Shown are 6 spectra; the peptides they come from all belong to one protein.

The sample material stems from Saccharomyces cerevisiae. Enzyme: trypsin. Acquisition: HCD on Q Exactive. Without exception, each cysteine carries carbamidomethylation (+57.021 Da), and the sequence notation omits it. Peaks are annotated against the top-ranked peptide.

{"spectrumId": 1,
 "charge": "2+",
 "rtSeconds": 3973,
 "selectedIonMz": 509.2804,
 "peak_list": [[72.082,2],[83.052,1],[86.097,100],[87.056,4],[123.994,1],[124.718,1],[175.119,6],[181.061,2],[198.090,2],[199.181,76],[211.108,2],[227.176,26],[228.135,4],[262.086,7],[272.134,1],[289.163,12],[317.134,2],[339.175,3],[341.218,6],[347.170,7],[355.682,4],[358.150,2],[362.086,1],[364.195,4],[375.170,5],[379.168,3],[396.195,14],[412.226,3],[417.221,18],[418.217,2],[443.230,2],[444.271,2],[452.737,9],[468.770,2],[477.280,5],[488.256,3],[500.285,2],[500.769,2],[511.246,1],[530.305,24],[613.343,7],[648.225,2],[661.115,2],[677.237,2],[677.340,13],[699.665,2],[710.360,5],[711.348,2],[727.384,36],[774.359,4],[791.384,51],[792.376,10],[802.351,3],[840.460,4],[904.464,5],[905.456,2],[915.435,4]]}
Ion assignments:
- 86.097: Imm-L/I
- 199.181: a2
- 791.384: y6
- 727.384: y6-CH4SO
- 227.176: b2
- 530.305: y4
- 417.221: y3
- 396.195: y6^2
- 677.340: y5
- 289.163: y2
- 452.737: y7^2
- 613.343: y5-CH4SO
- 262.086: int. NM(ox)
- 341.218: b3
- 175.119: y1
- 904.464: y7
- 375.170: int. LNM(ox)
- 477.280: precursor-CH4SO^2
- 774.359: y6-NH3
- 228.135: int. LN
- 87.056: Imm-N
- 364.195: y6-CH4SO^2
- 488.256: b4
- 339.175: y5^2
- 500.769: precursor-NH3^2
- 272.134: y2-NH3
Interpretation: LLNM(ox)LQNR [99%]

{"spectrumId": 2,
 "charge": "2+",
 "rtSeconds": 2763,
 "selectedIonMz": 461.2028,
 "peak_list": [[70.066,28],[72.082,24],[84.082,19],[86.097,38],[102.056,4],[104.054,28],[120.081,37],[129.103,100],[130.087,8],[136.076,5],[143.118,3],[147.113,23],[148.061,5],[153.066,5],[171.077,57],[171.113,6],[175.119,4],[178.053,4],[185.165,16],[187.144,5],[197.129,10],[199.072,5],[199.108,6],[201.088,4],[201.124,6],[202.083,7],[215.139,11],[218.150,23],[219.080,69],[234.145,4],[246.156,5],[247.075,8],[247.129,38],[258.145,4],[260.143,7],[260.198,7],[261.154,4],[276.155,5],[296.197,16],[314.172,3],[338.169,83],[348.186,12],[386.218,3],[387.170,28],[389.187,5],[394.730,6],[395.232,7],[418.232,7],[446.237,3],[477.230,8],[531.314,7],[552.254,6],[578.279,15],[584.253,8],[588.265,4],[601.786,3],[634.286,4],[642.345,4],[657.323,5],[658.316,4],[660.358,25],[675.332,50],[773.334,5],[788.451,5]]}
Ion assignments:
- 129.103: y1-H2O
- 338.169: y6^2
- 219.080: a2
- 675.332: y6
- 70.066: Imm-P
- 104.054: Imm-M
- 147.113: y1
- 84.082: Imm-K-NH3
- 578.279: y5
- 348.186: y3
- 130.087: y1-NH3
- 247.075: b2
- 477.230: y4
- 657.323: y6-H2O
- 102.056: Imm-E
- 261.154: y2
Interpretation: DMPTESNK [99%]

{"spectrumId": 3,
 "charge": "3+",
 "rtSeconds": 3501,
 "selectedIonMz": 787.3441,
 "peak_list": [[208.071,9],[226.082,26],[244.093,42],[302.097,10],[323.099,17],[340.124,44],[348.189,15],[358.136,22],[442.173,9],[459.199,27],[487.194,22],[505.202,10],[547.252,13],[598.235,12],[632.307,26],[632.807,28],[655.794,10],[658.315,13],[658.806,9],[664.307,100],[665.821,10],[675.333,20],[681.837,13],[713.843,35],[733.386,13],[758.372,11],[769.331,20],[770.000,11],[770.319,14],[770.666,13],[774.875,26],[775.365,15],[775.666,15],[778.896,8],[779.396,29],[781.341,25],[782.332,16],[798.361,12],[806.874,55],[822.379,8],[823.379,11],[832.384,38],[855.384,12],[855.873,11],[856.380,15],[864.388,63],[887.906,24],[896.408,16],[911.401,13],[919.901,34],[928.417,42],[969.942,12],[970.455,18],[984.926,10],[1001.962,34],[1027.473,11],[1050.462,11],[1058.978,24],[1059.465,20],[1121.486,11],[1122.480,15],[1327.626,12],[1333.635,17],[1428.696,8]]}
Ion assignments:
- 664.307: y11^2
- 864.388: y15^2
- 806.874: y14^2
- 340.124: b3-H2O
- 244.093: b2
- 928.417: y16^2
- 832.384: y15-CH4SO^2
- 713.843: y12^2
- 1001.962: y17^2
- 919.901: y16-NH3^2
- 632.807: y11-CH4SO^2+i
- 774.875: y14-CH4SO^2
- 632.307: y11-CH4SO^2
- 226.082: b2-H2O
- 781.341: precursor-H2O^3
- 1058.978: y18^2
- 487.194: b4-H2O
- 358.136: b3
- 675.333: y6
- 856.380: y15-NH3^2+i
- 348.189: y3
- 547.252: y9^2
- 855.384: y15-H2O^2
- 798.361: y14-NH3^2
- 1050.462: y18-NH3^2
- 758.372: y7-CH4SO
- 855.873: y15-NH3^2
- 505.202: b4
- 655.794: y11-NH3^2
- 302.097: int. DGE
Interpretation: ENNFQDGEVPHRDM(ox)PTESNK [99%]

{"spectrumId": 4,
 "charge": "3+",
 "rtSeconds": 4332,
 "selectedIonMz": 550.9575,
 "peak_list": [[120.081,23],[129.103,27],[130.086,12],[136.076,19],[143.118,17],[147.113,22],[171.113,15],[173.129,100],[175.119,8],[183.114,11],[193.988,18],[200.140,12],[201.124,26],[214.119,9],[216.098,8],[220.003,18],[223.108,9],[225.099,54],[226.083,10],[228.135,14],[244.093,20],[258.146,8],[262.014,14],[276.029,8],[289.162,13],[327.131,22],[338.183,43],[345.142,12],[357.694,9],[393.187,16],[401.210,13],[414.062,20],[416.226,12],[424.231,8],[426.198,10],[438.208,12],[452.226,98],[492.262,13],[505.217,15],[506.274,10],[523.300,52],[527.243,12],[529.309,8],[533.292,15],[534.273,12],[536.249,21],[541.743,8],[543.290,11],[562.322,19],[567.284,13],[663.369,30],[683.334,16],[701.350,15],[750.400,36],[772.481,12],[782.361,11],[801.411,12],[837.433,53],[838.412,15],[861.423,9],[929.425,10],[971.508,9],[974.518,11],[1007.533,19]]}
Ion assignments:
- 173.129: a2
- 837.433: y8
- 750.400: y7
- 663.369: y6
- 129.103: y1-H2O
- 201.124: b2
- 147.113: y1
- 327.131: int. NET-H2O
- 562.322: y5
- 1007.533: y10
- 683.334: b7-H2O
- 701.350: b7
- 345.142: int. NET
- 130.086: y1-NH3
- 527.243: b5-H2O
- 183.114: b2-H2O
- 426.198: b4-H2O
- 258.146: int. TVG
Interpretation: SINETVGLSSTTNTVK [99%]

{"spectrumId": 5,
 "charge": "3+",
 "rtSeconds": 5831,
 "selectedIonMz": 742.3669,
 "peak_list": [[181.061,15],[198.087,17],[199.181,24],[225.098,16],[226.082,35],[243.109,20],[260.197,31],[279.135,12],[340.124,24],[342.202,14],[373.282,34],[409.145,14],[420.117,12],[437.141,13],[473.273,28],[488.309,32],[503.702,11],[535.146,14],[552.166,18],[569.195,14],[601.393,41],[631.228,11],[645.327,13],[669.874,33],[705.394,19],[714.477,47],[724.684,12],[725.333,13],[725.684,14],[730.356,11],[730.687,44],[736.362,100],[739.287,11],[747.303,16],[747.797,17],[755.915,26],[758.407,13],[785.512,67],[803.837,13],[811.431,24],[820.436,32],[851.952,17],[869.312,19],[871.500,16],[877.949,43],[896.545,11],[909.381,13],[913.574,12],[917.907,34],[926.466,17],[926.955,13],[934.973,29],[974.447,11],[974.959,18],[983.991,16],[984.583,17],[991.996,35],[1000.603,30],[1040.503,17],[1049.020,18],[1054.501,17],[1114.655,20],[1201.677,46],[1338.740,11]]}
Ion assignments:
- 736.362: precursor-H2O^3
- 785.512: y7
- 714.477: y6
- 1201.677: y11
- 877.949: y16^2
- 601.393: y5
- 226.082: b2-NH3
- 991.996: y18^2
- 373.282: y3
- 917.907: b17-H2O^2
- 669.874: y12^2
- 488.309: y4
- 820.436: y15^2
- 260.197: y2
- 1000.603: y9
- 934.973: y17^2
- 755.915: y14^2
- 811.431: y15-H2O^2
- 340.124: b3-NH3
- 243.109: b2
- 1114.655: y10
- 705.394: y13^2
- 1049.020: y19^2
- 926.466: y17-NH3^2
- 747.797: b14-NH3^2
- 1040.503: y19-NH3^2
- 747.303: b14-H2O^2
- 225.098: b2-H2O
- 569.195: b5-NH3
- 342.202: int. LLD
- 913.574: y8
- 974.447: b18-H2O^2
- 896.545: y8-NH3
- 503.702: b9-H2O^2
- 1338.740: y12
Interpretation: QNNNDETAHSNSQALLDLLK [99%]

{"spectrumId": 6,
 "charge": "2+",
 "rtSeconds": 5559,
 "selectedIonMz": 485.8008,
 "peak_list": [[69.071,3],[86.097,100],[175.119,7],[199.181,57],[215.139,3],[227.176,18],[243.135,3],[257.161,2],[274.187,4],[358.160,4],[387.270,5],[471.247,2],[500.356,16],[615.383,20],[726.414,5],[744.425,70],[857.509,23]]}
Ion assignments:
- 86.097: Imm-L/I
- 744.425: y6
- 199.181: a2
- 857.509: y7
- 615.383: y5
- 227.176: b2
- 500.356: y4
- 175.119: y1
- 387.270: y3
- 726.414: y6-H2O
- 274.187: y2
- 358.160: int. LED
- 215.139: int. LE-CO
- 243.135: int. LE
- 471.247: b4
- 257.161: y2-NH3
Interpretation: ILEDLLVR [99%]

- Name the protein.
  m7GpppN-mRNA hydrolase (DCP2, P53550).

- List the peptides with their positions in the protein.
  ILEDLLVR (18-25), QNNNDETAHSNSQALLDLLK (478-497), ENNFQDGEVPHRDMPTESNK (662-681), DMPTESNK (674-681), SINETVGLSSTTNTVK (682-697), LLNMLQNR (934-941).

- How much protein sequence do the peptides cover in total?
  That is 72 of 970 residues, so 7%.